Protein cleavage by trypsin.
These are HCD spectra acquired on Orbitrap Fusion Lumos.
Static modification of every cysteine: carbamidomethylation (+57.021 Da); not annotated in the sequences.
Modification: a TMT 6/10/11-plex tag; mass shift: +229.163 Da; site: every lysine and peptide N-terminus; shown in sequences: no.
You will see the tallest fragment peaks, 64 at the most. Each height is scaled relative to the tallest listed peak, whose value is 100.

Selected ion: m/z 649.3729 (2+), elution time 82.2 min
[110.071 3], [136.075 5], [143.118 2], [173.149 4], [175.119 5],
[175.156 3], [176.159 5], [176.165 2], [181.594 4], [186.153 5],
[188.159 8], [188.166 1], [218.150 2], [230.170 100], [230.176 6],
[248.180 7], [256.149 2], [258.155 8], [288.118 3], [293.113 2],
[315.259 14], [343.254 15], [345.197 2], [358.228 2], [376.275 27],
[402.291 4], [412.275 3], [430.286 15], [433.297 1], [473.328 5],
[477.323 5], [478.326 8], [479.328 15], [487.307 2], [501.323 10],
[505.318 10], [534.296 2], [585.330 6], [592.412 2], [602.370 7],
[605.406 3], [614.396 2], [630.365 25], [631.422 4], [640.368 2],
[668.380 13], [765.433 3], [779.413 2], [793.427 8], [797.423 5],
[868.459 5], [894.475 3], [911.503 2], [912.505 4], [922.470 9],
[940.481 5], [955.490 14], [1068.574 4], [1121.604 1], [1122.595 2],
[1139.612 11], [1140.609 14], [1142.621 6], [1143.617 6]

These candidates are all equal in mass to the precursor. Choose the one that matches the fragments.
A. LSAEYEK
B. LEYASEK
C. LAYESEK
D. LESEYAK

A fits best.

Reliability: 99%
What each peak is:
376.275	y1
505.318	y2
668.380	y3
797.423	y4
868.459	y5
955.490	y6
343.254	b1
430.286	b2
501.323	b3
630.365	b4
793.427	b5
922.470	b6
487.307	y2-H2O
779.413	y4-H2O
412.275	b2-H2O
315.259	a1
402.291	a2
473.328	a3
602.370	a4
765.433	a5
894.475	a6
640.368	parent-H2O²⁺
288.118	int(SAE)
136.075	immonium Y
230.170	intact tag